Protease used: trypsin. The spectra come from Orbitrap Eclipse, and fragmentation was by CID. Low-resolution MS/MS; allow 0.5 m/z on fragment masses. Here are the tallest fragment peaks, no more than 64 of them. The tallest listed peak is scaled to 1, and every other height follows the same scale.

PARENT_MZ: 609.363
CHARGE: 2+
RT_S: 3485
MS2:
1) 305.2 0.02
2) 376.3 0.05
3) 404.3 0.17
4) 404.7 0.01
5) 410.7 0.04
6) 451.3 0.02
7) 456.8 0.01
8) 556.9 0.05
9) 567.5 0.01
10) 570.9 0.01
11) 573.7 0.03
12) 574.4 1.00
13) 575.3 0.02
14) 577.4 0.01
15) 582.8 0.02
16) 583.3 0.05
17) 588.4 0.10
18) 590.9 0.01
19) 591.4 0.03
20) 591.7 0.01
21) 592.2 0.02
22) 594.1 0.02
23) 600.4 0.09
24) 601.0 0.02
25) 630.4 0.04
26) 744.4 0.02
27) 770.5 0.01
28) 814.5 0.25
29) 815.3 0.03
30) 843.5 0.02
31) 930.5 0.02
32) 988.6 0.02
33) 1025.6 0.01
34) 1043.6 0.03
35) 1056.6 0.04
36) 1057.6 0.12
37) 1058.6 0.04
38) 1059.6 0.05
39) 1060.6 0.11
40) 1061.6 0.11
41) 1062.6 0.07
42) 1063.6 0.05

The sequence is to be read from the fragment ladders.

A neutral mass of 1216.711 Da follows from the precursor at m/z 609.363 with charge 2+.

b series read N-terminus first; origin at a proton (1.007):
b1 404.3: +403.3 = V with the terminal +304.21
b3 630.4: +226.1 = a gap (could be E + P, or L/I + L/I, in either order)
b4 744.4: +114.0 = N
b5 843.5: +99.1 = V
b6 930.5: +87.0 = S
b7 1043.6: +113.1 = L/I
Going from the last b ion to the whole peptide (MH+ minus water): 156.1 = R

That gives (+304.21)-V{226.1}NVSLR; these steps do not settle the rest. Any L could be I.

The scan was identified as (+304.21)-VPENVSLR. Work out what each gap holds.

226.1: PE, 226.095 by calculation
Peptide mass: 1216.710 Da (calculated).

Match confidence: 99%
Fragment matches:
376.3	a1
404.3	b1
588.4	y5
600.4	precursor-H2O^2
630.4	b3
744.4	b4
814.5	y7
815.3	y7 13C
843.5	b5
930.5	b6
1025.6	b7-H2O
1043.6	b7